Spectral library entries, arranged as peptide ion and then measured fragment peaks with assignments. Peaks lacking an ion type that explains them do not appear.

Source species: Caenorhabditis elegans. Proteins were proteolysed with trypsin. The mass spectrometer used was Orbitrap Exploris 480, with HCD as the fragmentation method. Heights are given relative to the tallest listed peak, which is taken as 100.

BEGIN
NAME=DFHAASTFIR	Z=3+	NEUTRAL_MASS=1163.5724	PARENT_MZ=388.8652
m/z intensity annotation
120.080 100 imm. F
143.081 7 internal AA
158.092 6 y1-17
175.118 47 y1
209.102 15 internal HA
218.139 13 y3^2
235.107 16 a2
268.662 5 y4^2
271.174 12 y2-17
285.134 13 internal FH
288.201 87 y2
372.164 7 a3
400.160 26 b3
407.191 5 internal ASTF
418.248 6 y3-17
435.269 95 y3
471.195 28 b4
518.301 6 y4-18
536.319 21 y4
542.230 28 b5
611.255 17 b6-18
623.352 13 y5
629.268 14 b6
765.426 8 y7
END
Confidence: secure, 99%

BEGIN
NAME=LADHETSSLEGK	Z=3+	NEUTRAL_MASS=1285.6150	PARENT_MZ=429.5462
m/z intensity annotation
129.101 49 y1-18
130.086 18 y1-17
147.112 33 y1
157.133 37 a2
185.128 16 b2
186.122 18 y2-18
187.107 9 y2-17
204.133 100 y2
225.097 12 internal DH-28
253.092 26 internal DH
267.107 23 internal HE
315.164 32 y3-18
324.130 29 internal ADH
333.177 28 y3
382.134 11 internal DHE
446.260 17 y4
453.169 16 internal ADHE
485.236 13 y9-18^2
494.238 61 y9^2
533.289 30 y5
542.750 12 y10-18^2
551.751 32 y10^2
578.263 34 y11-18^2
587.269 79 y11^2
620.322 25 y6
721.372 39 y7
823.358 14 b8-18
832.402 12 y8-18
841.364 9 b8
850.410 36 y8
END
Confidence: secure, 99%

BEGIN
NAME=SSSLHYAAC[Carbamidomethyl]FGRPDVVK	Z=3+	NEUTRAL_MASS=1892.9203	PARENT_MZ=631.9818
m/z intensity annotation
120.080 36 imm. F
129.101 56 y1-18
130.085 74 y1-17
136.074 16 imm. Y
147.075 14 a2
147.112 100 y1
173.127 14 y3^2
175.069 13 b2
201.122 15 internal SL
244.091 40 b3-18
246.177 20 y2
251.147 14 internal LH
262.106 13 b3
301.126 20 internal HY
345.247 10 y3
484.245 22 a5
512.237 26 b5
573.952 23 y15^3
610.308 25 y11^2
626.300 17 prec-17^3
669.292 11 b12^2
675.294 17 b6
691.847 68 y12^2
760.375 79 y13^2
766.328 10 b14-18^2
775.344 92 b14^2
817.396 16 b8
824.872 68 b15^2
860.415 20 y15^2
874.414 30 b16^2
1219.608 16 y11
END
Confidence: secure, 99%

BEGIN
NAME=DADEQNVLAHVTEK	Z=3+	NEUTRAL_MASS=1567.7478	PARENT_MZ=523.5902
m/z intensity annotation
129.101 41 y1-18
130.085 16 y1-17
147.112 26 y1
159.076 100 a2
187.070 46 b2
302.097 11 b3
377.205 12 y3
561.297 13 y10-17^2
613.326 18 y5
625.328 12 y11-18^2
634.341 13 y11^2
634.837 15 y11^2 M+1
684.356 40 y6
691.843 19 y12^2
797.451 40 y7
1010.555 15 y9
END
Confidence: secure, 99%

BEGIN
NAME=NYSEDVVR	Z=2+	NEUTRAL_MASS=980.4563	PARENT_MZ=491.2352
m/z intensity annotation
136.075 45 imm. Y
158.092 2 y1-17
175.118 16 y1
189.086 2 internal SE-28
217.080 2 internal SE
250.117 67 a2
257.161 2 y2-17
261.086 5 b2-17
274.186 6 y2
278.111 10 b2
332.107 2 internal SED
347.132 1 b3-18
373.254 15 y3
431.175 2 internal SEDV
488.280 15 y4
599.314 3 y5-18
617.321 23 y5
704.353 100 y6
867.422 7 y7
END
Confidence: secure, 99%